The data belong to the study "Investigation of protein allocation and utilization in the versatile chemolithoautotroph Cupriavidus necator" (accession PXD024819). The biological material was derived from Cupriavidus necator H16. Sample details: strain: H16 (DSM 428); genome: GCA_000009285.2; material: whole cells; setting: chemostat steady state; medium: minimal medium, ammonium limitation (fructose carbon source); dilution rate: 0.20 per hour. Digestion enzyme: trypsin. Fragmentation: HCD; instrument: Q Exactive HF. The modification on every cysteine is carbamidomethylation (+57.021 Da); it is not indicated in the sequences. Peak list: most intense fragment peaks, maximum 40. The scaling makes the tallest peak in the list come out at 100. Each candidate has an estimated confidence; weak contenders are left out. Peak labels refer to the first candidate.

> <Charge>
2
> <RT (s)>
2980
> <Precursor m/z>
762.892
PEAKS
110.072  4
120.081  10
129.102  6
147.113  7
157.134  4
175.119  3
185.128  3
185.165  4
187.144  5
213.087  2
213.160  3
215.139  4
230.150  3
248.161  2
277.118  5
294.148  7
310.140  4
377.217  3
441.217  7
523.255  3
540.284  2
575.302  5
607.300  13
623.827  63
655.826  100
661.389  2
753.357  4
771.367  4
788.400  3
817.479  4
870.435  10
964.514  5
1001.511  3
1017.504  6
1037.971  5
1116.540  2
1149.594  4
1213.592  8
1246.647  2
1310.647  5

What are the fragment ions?
147.11 = y1, 294.15 = y2, 441.22 = y3, 540.28 = y4, 788.40 = y6, 1001.51 = y9, 1116.54 = y10, 1213.59 = y11, 607.30 = y11^2, 1310.65 = y12, 655.83 = y12^2, 215.14 = b2, 129.10 = y1-H2O, 230.15 = y2-CH4SO, 277.12 = y2-NH3, 377.22 = y3-CH4SO, 523.26 = y4-NH3, 771.37 = y6-NH3, 870.44 = y7-NH3, 1149.59 = y11-CH4SO, 575.30 = y11-CH4SO^2, 1246.65 = y12-CH4SO, 623.83 = y12-CH4SO^2, 187.14 = a2, 213.09 = int. PD, 310.14 = int. PPD, 120.08 = F immonium

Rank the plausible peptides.
LTPPDGGVTFVFM(ox)K
ID confidence: secure
Next best: n/a

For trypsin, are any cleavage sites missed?
There are none.

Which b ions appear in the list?
b2.

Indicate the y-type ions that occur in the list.
y1, y2, y3, y4, y6, y9, y10, y11 and y12.